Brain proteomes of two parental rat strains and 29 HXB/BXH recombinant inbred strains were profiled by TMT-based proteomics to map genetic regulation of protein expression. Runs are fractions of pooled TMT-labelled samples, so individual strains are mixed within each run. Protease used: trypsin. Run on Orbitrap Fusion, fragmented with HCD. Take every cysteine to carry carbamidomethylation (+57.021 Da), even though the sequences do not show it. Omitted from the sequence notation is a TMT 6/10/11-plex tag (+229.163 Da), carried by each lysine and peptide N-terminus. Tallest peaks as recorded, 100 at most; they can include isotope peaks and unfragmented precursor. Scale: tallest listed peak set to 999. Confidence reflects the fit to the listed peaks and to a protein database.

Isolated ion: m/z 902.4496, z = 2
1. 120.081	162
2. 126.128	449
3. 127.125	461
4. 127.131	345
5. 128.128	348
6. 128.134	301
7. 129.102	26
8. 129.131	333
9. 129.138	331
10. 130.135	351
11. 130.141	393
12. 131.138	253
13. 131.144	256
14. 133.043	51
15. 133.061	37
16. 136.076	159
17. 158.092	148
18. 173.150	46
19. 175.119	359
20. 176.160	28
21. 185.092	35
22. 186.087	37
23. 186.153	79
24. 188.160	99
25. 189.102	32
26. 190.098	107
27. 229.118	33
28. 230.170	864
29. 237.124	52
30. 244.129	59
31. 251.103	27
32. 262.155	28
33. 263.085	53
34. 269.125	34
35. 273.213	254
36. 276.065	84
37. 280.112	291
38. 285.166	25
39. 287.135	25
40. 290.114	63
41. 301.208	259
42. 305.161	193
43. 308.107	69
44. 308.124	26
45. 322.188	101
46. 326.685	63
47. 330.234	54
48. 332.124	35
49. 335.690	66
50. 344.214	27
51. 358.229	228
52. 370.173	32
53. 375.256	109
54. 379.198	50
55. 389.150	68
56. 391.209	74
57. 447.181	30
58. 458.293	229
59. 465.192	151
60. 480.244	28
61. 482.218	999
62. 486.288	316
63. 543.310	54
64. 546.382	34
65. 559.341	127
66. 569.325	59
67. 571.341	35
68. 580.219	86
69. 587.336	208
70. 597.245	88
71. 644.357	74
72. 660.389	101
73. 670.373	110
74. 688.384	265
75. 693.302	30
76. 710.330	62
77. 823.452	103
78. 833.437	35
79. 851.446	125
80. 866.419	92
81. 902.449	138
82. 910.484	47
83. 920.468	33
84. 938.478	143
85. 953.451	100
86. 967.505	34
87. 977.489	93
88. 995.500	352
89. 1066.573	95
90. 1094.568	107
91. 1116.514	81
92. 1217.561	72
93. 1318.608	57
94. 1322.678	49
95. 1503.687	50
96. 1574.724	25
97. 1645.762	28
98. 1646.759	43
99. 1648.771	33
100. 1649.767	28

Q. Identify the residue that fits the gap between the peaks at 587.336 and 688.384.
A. The peaks are 101.048 apart, matching threonine (T) with residue mass 101.048.

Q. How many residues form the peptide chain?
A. 14 residues long.

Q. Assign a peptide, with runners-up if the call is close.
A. AGQTTYSGVIDCFR, probability 0.99

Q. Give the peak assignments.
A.
* 482.218 = y3
* 230.170 = intact tag
* 127.125 = reporter
* 126.128 = reporter
* 130.141 = reporter
* 175.119 = y1
* 995.500 = b8
* 130.135 = reporter
* 128.128 = reporter
* 127.131 = reporter
* 129.131 = reporter
* 129.138 = reporter
* 486.288 = b3
* 128.134 = reporter
* 280.112 = int CF-CO
* 688.384 = b5
* 301.208 = b1
* 131.144 = reporter
* 273.213 = a1
* 131.138 = reporter
* 458.293 = a3
* 358.229 = b2
* 587.336 = b4
* 305.161 = y2-NH3
* 120.081 = imm(F)
* 136.076 = imm(Y)
* 465.192 = y3-NH3
* 158.092 = y1-NH3
* 938.478 = b7
* 902.449 = precursor++
* 559.341 = a4
* 851.446 = b6
* 670.373 = b5-H2O
* 1094.568 = b9
* 823.452 = a6
* 660.389 = a5
* 322.188 = y2
* 953.451 = y8
* 1066.573 = a9
* 977.489 = b8-H2O
* 866.419 = y7
* 597.245 = y4
* 580.219 = y4-NH3
* 276.065 = int DC
* 1116.514 = y9
* 1217.561 = y10
* 308.107 = int CF
* 389.150 = int IDC
* 290.114 = int YSG-H2O
* 710.330 = y5
* 244.129 = int SGV
* 569.325 = b4-H2O
* 1318.608 = y11
* 330.234 = a2
* 133.043 = imm(C(cam))
* 1503.687 = y13
* 1322.678 = b11
* 910.484 = a7
* 186.087 = int GQ
* 833.437 = b6-H2O
* 269.125 = int GQT-H2O
* 967.505 = a8
* 920.468 = b7-H2O
* 229.118 = int ID
* 693.302 = y5-NH3
* 251.103 = int YS
* 308.124 = int YSG
* 287.135 = int GQT